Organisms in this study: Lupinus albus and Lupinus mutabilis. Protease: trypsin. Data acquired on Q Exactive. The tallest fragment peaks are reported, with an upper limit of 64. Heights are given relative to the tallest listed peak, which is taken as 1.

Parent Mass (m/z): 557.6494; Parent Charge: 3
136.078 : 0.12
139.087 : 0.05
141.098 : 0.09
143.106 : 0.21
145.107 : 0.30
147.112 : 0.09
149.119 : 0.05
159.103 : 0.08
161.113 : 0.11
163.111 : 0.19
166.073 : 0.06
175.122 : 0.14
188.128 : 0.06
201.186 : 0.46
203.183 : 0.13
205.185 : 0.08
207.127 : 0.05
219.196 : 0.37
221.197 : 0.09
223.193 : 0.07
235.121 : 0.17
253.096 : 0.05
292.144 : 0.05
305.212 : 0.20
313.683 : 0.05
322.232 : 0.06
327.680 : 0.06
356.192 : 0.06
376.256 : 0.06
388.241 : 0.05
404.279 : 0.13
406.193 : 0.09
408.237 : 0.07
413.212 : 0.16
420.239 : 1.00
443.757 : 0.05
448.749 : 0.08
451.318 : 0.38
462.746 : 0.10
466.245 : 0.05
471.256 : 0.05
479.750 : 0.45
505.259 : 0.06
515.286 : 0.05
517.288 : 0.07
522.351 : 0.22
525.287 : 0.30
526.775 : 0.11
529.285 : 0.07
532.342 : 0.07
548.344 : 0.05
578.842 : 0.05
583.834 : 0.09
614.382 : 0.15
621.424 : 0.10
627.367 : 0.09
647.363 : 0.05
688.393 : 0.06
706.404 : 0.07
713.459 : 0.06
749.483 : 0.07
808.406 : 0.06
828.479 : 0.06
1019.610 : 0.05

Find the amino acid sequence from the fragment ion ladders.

Precursor record: m/z 557.6494 | charge 3+ | neutral mass 1669.926 Da.

y series (read from the C-terminus; start 19.018, water plus a proton):
y1 451.318: +432.300 = K(+304.21)
y2 614.382: +163.064 = Y
y3 713.459: +99.077 = V
y4 828.479: +115.020 = D
End of the y ladder to MH+: 842.45 = a gap of unknown composition

b ions read from the N-terminal end; the starting point is a proton (1.007):
b1 404.279: +403.272 = V with the terminal +304.21
b2 532.342: +128.063 = Q
b4 706.404: +174.062 = perhaps S + S

Given the precursor mass, the b ion at 706.404 and the y ion at 828.479 break bonds that are 137.06 apart: H

Sequence with mass gaps: [+304.2054]-VQ[174.062]HDVYK[+304.2054].

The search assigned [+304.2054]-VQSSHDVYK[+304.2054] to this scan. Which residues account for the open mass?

174.062: SS, 174.064 by calculation
Calculated mass 1669.925 Da; observed 1669.926 Da.

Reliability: 99%
Labelled peaks: 451.318 = y1, 614.382 = y2, 713.459 = y3, 828.479 = y4, 404.279 = b1, 532.342 = b2, 706.404 = b4, 479.750 = b6++, 529.285 = b7++, 688.393 = b4-H2O, 136.078 = immonium Y, 305.212 = cleaved tag